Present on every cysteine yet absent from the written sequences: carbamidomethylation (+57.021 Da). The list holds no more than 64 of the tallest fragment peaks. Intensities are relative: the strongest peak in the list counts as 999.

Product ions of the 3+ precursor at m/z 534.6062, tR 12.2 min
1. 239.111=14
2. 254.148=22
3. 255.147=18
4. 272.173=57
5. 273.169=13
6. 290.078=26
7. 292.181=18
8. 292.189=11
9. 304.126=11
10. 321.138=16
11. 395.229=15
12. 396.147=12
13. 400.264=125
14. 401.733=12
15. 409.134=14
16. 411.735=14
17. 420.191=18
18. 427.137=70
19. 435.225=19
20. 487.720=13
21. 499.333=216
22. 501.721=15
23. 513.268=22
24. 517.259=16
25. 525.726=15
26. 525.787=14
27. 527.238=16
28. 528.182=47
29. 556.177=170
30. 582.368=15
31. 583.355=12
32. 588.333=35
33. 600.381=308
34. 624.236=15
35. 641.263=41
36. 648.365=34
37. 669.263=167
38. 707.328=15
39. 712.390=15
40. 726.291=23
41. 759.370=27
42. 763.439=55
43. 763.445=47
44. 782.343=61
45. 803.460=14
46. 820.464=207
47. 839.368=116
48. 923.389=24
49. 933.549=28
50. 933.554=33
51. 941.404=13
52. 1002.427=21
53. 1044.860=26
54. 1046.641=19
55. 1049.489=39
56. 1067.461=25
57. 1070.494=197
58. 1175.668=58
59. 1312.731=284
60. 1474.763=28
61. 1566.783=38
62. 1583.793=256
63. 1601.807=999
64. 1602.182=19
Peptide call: CEHEILGYTVKPR
Reliability: high
Theoretical neutral mass: 1600.8032 Da
Precursor mass error: -4.0 ppm
Backbone bonds with an ion: 10 of 12
Protein's organism: Akkermansia muciniphila
Precursor neutral mass: 1600.797 Da
Fragment ions:
y2: 272.173
y3: 400.264
y4: 499.333
y5: 600.381
y6: 763.445
y7: 820.464
y8: 933.554
y9: 1046.641
y10: 1175.668
y10++: 588.333
y11: 1312.731
b2: 290.078
b3: 427.137
b4: 556.177
b5: 669.263
b6: 782.343
b7: 839.368
b7++: 420.191
b8: 1002.427
b8++: 501.721
y2-NH3: 255.147
y5-H2O: 582.368
y5-NH3: 583.355
y5-NH3++: 292.181
y7-H2O++: 401.733
y11-NH3++: 648.365
y12-H2O++: 712.390
b3-H2O: 409.134
a4: 528.182
precursor: 1601.807
internal EHE: 396.147
internal LGYT: 435.225

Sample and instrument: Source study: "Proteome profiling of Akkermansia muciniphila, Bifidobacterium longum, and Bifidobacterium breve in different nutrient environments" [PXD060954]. Species of origin: Akkermansia muciniphila ATCC BAA-835. Recorded for this sample: strain: ATCC BAA-835; treatment: monoculture; medium: BHI base medium; material: cell pellet; time: 24 h. The protein sample was treated with trypsin for digestion. Instrument: timsTOF Pro.